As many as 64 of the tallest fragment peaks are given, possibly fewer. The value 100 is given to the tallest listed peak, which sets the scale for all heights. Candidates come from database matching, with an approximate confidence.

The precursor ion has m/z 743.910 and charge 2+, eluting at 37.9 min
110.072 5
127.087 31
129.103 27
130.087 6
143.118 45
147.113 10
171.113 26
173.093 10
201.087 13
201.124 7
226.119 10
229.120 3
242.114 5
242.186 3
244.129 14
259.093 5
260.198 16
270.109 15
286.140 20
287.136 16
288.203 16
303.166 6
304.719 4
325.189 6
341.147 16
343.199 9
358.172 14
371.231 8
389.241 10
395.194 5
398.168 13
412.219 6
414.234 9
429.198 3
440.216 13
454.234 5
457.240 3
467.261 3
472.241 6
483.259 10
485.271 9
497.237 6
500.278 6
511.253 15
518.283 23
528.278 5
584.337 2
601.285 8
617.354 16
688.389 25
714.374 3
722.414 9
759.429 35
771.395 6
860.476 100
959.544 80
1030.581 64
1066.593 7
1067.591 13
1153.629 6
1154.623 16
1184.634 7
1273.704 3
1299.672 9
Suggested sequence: GIDK[Carbamyl]AVTAAVEELK (90%)
PTMs: carbamylation on K4
Intensity explained: 72%
Neutral mass: 1485.805 Da
Assignments: 147.113 [y(1)], 260.198 [y(2)], 389.241 [y(3)], 518.283 [y(4)], 617.354 [y(5)], 688.389 [y(6)], 759.429 [y(7)], 860.476 [y(8)], 959.544 [y(9)], 1030.581 [y(10)], 171.113 [b(2)], 286.140 [b(3)], 457.240 [b(4)], 528.278 [b(5)], 485.271 [b(10)²⁺], 129.103 [y(1)-H2O], 130.087 [y(1)-NH3], 242.186 [y(2)-H2O], 371.231 [y(3)-H2O], 500.278 [y(4)-H2O], 1299.672 [y(12)-NH3], 440.216 [b(4)-NH3], 511.253 [b(5)-NH3], 143.118 [a(2)], 173.093 [TA internal], 201.124 [VT internal], 226.119 [TAA-H2O internal], 229.120 [ID internal], 244.129 [TAA internal], 259.093 [EE internal], 287.136 [DK[Carbamyl] internal], 343.199 [AVTA internal], 358.172 [DK[Carbamyl]A internal], 429.198 [AVEE internal]

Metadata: Proteins were subjected to digestion with trypsin. Run on Q Exactive, fragmented with HCD.